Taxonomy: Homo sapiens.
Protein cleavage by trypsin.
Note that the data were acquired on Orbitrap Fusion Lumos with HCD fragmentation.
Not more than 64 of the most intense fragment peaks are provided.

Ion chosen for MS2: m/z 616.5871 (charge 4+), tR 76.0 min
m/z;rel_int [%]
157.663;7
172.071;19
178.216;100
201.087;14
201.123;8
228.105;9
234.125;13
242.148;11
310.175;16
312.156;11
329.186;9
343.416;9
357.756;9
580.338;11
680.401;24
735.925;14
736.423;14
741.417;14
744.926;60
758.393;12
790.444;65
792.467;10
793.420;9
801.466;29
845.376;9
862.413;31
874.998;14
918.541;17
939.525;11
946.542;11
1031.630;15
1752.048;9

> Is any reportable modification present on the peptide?
Yes, the peptide bears a diglycine remnant of ubiquitin on K5.

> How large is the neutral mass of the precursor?
Evaluating 4 × (m/z − 1.00728) gives 2462.319 Da.

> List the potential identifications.
GNATK[GG]EFIESLQLKPGQVVYK [confident]

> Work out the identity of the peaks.
b2 = 172.071, internal SL = 201.123, internal LQ = 242.148, y2 = 310.175, y10^2+ = 580.338, y12^2+ = 680.401, y13-H2O^2+ = 735.925, y13-H2O^2+ iso1 = 736.423, y13^2+ = 744.926, y7 = 790.444, y14-H2O^2+ = 792.467, y14^2+ = 801.466, b7-NH3 = 845.376, b7 = 862.413, y15^2+ = 874.998, y8 = 918.541, y16^2+ = 939.525, y9 = 1031.630

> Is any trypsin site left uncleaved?
None were missed.

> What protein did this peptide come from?
Palmitoyltransferase ZDHHC3 (ZDHHC3, Q9NYG2), residues 108 to 128.